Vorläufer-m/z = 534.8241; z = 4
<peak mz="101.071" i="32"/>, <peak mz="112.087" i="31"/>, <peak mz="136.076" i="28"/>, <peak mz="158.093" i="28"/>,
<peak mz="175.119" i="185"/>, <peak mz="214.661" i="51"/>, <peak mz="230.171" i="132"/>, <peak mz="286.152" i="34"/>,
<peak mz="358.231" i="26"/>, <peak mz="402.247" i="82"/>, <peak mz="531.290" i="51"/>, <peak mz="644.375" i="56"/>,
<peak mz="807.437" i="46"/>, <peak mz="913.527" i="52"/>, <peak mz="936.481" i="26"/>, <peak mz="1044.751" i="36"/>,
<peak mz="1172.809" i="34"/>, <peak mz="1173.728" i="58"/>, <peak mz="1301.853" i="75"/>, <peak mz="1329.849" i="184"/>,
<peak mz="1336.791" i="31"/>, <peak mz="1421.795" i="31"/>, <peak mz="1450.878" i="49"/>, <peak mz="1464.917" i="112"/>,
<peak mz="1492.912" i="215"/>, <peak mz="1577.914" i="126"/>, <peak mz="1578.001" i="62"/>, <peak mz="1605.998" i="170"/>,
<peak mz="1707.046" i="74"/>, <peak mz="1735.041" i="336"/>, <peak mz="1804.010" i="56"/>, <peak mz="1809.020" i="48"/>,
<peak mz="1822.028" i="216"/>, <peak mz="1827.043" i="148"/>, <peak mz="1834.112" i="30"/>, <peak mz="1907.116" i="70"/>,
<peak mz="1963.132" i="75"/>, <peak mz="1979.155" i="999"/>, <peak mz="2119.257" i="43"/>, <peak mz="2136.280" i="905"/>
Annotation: y(1) 175.119, y(3) 402.247, y(4) 531.290, y(5) 644.375, y(6) 807.437, y(7) 936.481, y(9) 1421.795, b(1) 358.231, b(5) 1329.849, b(6) 1492.912, b(7) 1605.998, b(8) 1735.041, b(9) 1834.112, y(1)-NH3 158.093, y(2)-NH3 286.152, a(3) 1044.751, a(5) 1301.853, a(6) 1464.917, a(7) 1578.001, a(8) 1707.046, prec 2136.280, imm Q 101.071, imm R-NH3 112.087, imm Y 136.076, cleaved tag 230.171
Putative peptide: (+229.16)-QK(+229.16)K(+229.16)QEYLEVQR
Certainty: 0.99
Modified residues: a TMT 6/10/11-plex tag on the N-terminus, a TMT 6/10/11-plex tag on K2 and a TMT 6/10/11-plex tag on K3 | Molecular formula: C87[13C]12H165N22[15N]3O26 | Monoisotopic mass: 2135.2671 Da | Explained intensity: 59% | Cleavages seen: 9 of 10 | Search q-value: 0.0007 | Source protein: Hepatocyte growth factor-regulated tyrosine kinase substrate (HGS, O14964) | Precursor neutral mass: 2135.267 Da

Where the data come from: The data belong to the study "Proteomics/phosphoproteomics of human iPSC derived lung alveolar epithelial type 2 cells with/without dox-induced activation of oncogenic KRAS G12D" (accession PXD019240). The biological source of the sample is Homo sapiens. Conditions of this sample: strain: iPSC line with NKX2-1 GFP and SFTPC tdTomato reporters; material: iPSC-derived alveolar epithelial type 2 cells; genotype: doxycycline-inducible KRAS G12D in AAVS1; extract: whole proteome; tmt mix: doxycycline vs vehicle. Proteolysis was carried out with trypsin. Note that the instrument was Q Exactive HF-X. These are deconvoluted peaks, so an ion of higher charge, the precursor included, can appear at its 1+ m/z.